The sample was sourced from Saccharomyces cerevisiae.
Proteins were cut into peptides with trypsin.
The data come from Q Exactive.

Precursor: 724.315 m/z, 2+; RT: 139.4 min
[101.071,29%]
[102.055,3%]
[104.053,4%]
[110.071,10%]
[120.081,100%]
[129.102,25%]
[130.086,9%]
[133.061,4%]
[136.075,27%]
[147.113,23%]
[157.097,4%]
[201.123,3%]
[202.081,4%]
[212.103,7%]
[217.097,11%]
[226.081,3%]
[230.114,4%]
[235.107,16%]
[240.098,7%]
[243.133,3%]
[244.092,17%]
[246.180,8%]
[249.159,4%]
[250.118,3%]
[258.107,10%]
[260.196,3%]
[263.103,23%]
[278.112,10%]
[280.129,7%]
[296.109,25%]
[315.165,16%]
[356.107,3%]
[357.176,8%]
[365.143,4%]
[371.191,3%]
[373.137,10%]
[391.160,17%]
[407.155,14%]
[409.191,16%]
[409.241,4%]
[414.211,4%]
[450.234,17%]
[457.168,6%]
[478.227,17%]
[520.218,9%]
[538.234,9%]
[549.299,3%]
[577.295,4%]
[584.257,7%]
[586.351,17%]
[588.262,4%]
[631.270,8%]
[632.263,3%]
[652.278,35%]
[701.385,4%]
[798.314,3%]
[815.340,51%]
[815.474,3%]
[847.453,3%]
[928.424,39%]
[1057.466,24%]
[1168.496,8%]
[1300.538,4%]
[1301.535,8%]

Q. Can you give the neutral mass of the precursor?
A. 1446.615 Da = 2 × (m/z − 1.00728).

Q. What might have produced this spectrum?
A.
  FDQELYNELC[Methylthio]K (0.99)

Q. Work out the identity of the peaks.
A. y1 = 147.113, y2 = 296.109, y3 = 409.191, y4 = 538.234, y5 = 652.278, y6 = 815.340, y7 = 928.424, y8 = 1057.466, b2 = 263.103, b3 = 391.160, y1-H2O = 129.102, y1-NH3 = 130.086, y6-NH3 = 798.314, y9-NH3 = 1168.496, y9-H2O 2+ = 584.257, a2 = 235.107, internal-QE-CO = 230.114, internal-QE-H2O = 240.098, internal-EL = 243.133, internal-DQ = 244.092, internal-YN-CO = 250.118, internal-QE = 258.107, internal-YN = 278.112, internal-NEL = 357.176, internal-QEL = 371.191, internal-DQE = 373.137, internal-YNE = 407.155, immonium Q = 101.071, immonium E = 102.055, immonium F = 120.081, immonium Y = 136.075